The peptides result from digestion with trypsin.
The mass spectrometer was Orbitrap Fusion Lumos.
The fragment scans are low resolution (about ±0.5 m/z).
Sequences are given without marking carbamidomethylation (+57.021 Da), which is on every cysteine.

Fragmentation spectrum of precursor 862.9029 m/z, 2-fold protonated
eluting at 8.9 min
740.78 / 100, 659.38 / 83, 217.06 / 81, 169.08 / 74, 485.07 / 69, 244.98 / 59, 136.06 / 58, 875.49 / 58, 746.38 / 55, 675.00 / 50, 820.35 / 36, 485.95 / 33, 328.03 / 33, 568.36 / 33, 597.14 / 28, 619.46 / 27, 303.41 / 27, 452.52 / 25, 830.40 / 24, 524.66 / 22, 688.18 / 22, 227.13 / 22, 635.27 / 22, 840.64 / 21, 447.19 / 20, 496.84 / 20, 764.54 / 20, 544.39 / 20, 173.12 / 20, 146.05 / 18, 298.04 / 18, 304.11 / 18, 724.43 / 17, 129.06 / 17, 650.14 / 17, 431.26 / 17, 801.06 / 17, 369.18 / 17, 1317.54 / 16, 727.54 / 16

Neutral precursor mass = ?
The neutral mass is 1723.791 Da, from (m/z − 1.00728) × 2.

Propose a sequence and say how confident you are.
LMYPDDDEAMLQKR
ID confidence: very strong, 99%
Other possibilities: none

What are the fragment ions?
136.06 imm(Y); 217.06 a2; 227.13 b2-H2O; 244.98 b2; 303.41 y2; 431.26 y3; 544.39 y4; 659.38 y11(2+); 740.78 y12(2+); 746.38 y6; 875.49 y7; 1317.54 y11

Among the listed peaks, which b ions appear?
b2.

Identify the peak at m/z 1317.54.
That peak, m/z 1317.54, is y11: the last 11 residues (PDDDEAMLQKR), charge 1+.

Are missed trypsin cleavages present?
n = 1; after K13.